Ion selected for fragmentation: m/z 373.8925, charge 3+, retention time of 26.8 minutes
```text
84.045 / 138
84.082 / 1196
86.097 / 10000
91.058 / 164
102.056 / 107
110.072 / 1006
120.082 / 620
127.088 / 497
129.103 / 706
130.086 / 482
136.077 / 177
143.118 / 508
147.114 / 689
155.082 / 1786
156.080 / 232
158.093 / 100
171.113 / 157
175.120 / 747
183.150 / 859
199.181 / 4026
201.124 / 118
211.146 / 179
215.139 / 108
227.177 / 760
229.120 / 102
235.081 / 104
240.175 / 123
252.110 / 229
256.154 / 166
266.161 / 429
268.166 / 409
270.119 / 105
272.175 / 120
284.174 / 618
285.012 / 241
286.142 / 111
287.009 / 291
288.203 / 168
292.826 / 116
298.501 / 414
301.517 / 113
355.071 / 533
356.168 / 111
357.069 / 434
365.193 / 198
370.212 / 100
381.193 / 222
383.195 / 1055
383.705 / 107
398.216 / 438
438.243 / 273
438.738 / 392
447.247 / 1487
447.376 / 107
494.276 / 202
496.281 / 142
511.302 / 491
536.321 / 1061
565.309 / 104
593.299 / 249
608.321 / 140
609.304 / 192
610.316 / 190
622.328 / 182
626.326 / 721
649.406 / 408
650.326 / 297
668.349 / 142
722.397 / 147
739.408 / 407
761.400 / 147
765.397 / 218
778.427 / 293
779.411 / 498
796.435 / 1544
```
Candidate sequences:
  LLPGLDLNHK - 99%
PTMs: none
Chemical formula: C51H86N14O14
Precursor mass error: +9.7 ppm
Matched intensity: 81%
Bond coverage: 8 of 9
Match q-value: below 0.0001
Protein match: Neprilysin (MME, P08473)
Position in protein: 674-683
Protein's organism: Homo sapiens
Ion assignments: y1 (147.114); y2 (284.174); y3 (398.216); y4 (511.302); y4²⁺ (256.154); y5 (626.326); y6 (739.408); y6²⁺ (370.212); y7 (796.435); y8²⁺ (447.247); y8³⁺ (298.501); b2 (227.177); y1-H2O (129.103); y1-NH3 (130.086); y2-H2O (266.161); y3-NH3 (381.193); y4-NH3 (494.276); y5-H2O (608.321); y5-NH3 (609.304); y7-H2O (778.427); y7-NH3 (779.411); y8-H2O²⁺ (438.243); y8-NH3²⁺ (438.738); a2 (199.181); internal PG-CO (127.088); internal GL-CO (143.118); internal PG (155.082); internal GL (171.113); internal LP-CO (183.150); internal LD-CO (201.124); internal LP (211.146); internal LD (229.120); internal NH (252.110); internal LPG (268.166); internal GLD (286.142); internal LNH (365.193); internal PGLD (383.195); internal PGLDL (496.281); Imm-K-NH3 (84.082); Imm-L/I (86.097); Imm-H (110.072)

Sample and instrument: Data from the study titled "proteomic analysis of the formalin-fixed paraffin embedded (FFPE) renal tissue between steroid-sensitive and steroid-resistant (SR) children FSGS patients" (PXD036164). Sample organism: Homo sapiens. Sample conditions: material: kidney biopsy, formalin-fixed paraffin-embedded; clinical group: focal segmental glomerulosclerosis (children). Enzyme: trypsin. Spectra from Q Exactive HF, fragmentation method HCD.